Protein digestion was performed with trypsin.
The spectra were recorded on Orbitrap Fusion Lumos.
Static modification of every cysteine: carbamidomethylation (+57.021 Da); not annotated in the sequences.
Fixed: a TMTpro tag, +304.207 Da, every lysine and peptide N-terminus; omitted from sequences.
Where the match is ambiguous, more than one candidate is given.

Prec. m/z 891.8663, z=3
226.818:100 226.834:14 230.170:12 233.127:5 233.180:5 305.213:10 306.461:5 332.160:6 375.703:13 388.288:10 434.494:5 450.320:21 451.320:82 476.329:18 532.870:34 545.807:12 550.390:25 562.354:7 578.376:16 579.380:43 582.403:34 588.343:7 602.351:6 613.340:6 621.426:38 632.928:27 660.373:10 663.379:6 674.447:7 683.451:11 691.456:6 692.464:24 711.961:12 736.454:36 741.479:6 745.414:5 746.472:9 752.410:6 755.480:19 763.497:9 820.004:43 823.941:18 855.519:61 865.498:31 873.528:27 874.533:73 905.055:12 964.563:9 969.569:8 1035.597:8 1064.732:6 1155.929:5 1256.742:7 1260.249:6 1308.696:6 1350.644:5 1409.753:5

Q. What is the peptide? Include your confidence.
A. KTLLVTTGSEAVEN[Deamidated]AVK 0.99

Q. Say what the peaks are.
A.
451.320 y1
855.519 b11^2+
820.004 b10^2+
621.426 y3
736.454 y4
532.870 b4^2+
582.403 b5^2+
865.498 y5
632.928 b6^2+
550.390 y2
755.480 b9^2+
476.329 b3^2+
905.055 b12^2+
711.961 b8^2+
683.451 b7^2+
305.213 intact tag
964.563 y6
746.472 b9-H2O^2+
969.569 b13^2+
1035.597 y7
674.447 b7-H2O^2+
1308.696 y10
1064.732 b4
1409.753 y11

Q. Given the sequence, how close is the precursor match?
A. m/z calculated: 891.8667. Resulting error: -0.4 ppm.

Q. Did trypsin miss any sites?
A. 1 altogether: after K1.